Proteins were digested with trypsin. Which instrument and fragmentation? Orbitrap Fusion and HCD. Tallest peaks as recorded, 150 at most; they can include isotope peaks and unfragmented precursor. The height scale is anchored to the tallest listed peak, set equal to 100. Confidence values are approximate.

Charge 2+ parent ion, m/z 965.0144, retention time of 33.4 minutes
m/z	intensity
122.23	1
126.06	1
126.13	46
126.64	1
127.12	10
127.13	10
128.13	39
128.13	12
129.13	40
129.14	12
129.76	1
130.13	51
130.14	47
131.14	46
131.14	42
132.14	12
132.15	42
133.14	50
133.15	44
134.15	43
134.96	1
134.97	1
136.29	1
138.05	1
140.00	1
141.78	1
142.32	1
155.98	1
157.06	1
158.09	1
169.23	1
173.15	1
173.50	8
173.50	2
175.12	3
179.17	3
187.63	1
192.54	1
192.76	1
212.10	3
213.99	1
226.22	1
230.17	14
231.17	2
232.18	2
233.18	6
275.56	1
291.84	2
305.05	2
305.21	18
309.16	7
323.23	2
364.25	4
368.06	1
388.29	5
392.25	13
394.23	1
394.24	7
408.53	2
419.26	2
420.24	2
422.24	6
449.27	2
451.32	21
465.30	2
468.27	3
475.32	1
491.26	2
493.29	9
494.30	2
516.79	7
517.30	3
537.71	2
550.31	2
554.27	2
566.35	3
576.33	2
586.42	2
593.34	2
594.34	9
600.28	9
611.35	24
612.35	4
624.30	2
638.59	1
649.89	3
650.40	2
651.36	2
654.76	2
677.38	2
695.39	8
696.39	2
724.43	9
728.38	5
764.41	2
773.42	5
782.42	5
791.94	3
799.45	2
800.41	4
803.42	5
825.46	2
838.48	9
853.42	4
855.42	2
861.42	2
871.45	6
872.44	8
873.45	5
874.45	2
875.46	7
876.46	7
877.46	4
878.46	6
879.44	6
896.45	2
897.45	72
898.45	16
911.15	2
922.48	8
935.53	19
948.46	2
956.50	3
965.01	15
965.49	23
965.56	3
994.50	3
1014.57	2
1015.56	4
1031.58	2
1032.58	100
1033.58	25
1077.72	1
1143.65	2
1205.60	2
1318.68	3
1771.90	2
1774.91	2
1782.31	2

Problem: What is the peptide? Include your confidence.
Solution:
#1 (tmtpro)-STTTSDPPNIC(cam)K(tmtpro) [99%]

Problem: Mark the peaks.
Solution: 451.32 y1, 611.35 y2, 724.43 y3, 838.48 y4, 935.53 y5, 1032.58 y6, 516.79 y6(2+), 392.25 b1, 493.29 b2, 594.34 b3, 695.39 b4, 782.42 b5, 897.45 b6, 994.50 b7, 1205.60 b9, 1318.68 b10, 593.34 y2-H2O, 1015.56 y6-NH3, 576.33 b3-H2O, 677.38 b4-H2O, 764.41 b5-H2O, 879.44 b6-H2O, 364.25 a1, 465.30 a2, 566.35 a3, 956.50 parent-NH3(2+), 965.01 parent(2+), 212.10 int PN, 309.16 int PPN, 422.24 int PPNI, 305.21 whole tag, 126.13 reporter, 127.12 reporter, 127.13 reporter, 128.13 reporter, 128.13 reporter, 129.13 reporter, 129.14 reporter, 130.13 reporter, 130.14 reporter, 131.14 reporter, 131.14 reporter, 132.14 reporter, 132.15 reporter, 133.14 reporter, 133.15 reporter, 134.15 reporter, 494.30 b2 iso1, 517.30 y6(2+) iso1, 612.35 y2 iso1, 696.39 b4 iso1, 898.45 b6 iso1, 1033.58 y6 iso1

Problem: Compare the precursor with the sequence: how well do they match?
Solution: Taking 965.0158 as the calculated m/z, the error equals -1.4 ppm.

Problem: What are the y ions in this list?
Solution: y1, y2, y3, y4, y5 and y6.

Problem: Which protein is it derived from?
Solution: Proline-rich coiled-coil 2C (Prrc2c, A0ABK0LXS5), residues 2294 to 2305.